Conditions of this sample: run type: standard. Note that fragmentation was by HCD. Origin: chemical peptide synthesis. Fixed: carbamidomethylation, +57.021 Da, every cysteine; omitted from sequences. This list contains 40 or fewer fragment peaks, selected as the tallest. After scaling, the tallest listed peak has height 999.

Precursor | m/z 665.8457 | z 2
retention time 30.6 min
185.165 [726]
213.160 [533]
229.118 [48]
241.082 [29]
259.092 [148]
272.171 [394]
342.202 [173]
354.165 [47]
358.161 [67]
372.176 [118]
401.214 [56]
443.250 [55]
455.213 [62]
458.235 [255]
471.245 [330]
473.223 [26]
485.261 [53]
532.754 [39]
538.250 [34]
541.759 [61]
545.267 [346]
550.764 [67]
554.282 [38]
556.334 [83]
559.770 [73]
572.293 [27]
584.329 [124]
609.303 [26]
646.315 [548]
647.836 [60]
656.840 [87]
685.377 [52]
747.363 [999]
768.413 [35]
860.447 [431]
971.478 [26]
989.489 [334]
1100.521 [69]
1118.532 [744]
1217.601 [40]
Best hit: LVEELTTSGEPR
P(correct): 99%
Mods: none; Elemental formula: C56H95N15O22; Precursor error: -0.6 ppm; Matched intensity: 95%
What each peak is: 272.17: y2, 401.21: y3, 458.24: y4, 545.27: y5, 646.32: y6, 747.36: y7, 860.45: y8, 989.49: y9, 1118.53: y10, 559.77: y10++, 1217.60: y11, 609.30: y11++, 213.16: b2, 342.20: b3, 471.25: b4, 584.33: b5, 685.38: b6, 971.48: y9-H2O, 1100.52: y10-H2O, 550.76: y10-H2O++, 768.41: b7-H2O, 185.17: a2, 443.25: a4, 556.33: a5, 656.84: parent-H2O++, 229.12: int(VE), 241.08: int(EE-H2O), 259.09: int(EE), 354.17: int(EEL-H2O), 358.16: int(VEE), 372.18: int(EEL), 473.22: int(EELT)